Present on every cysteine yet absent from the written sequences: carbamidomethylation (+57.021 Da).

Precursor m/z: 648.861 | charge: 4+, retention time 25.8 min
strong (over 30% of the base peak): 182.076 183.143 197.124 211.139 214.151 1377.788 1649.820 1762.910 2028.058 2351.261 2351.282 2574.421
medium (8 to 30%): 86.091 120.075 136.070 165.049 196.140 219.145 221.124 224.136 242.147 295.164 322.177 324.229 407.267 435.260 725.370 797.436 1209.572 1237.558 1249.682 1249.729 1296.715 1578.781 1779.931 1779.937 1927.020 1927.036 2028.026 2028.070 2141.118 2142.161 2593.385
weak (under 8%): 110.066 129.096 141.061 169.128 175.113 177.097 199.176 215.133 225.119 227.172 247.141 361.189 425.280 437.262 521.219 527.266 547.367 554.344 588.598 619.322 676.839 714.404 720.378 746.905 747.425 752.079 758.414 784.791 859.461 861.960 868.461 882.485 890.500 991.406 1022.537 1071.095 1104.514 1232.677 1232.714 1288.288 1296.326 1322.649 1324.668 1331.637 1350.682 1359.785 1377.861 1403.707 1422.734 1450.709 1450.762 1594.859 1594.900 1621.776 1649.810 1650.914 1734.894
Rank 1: QLPLITFGETDKPIYRPGEYVR
How sure: confident
Modifications: none
Monoisotopic mass: 2591.3748 Da
Stretches of unproven order: P13-R16, P17-E19, Y20-R22
Labelled peaks: 214.151 = a2; 224.136 = b2-H2O; 225.119 = b2-NH3; 242.147 = b2; 322.177 = b3-NH3; 425.280 = internal PLIT; 435.260 = b4-NH3; 437.262 = y3; 547.367 = b5-H2O; 720.378 = y6; 746.905 = y12(2+); 752.079 = y19(3+); 797.436 = y13(2+); 859.461 = y7-NH3; 861.960 = y14(2+); 1022.537 = y8-NH3; 1232.677 = y21(2+); 1249.682 = y10; 1296.715 = precursor(2+); 1359.785 = y11-H2O; 1377.788 = y11; 1422.734 = b13-H2O; 1762.910 = y15-NH3; 1779.931 = y15; 1927.020 = y16; 2028.026 = y17; 2141.118 = y18; 2351.261 = y20

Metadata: The sample is from Schistosoma haematobium. Protein digestion was performed with trypsin. Spectra were acquired on TripleTOF 5600.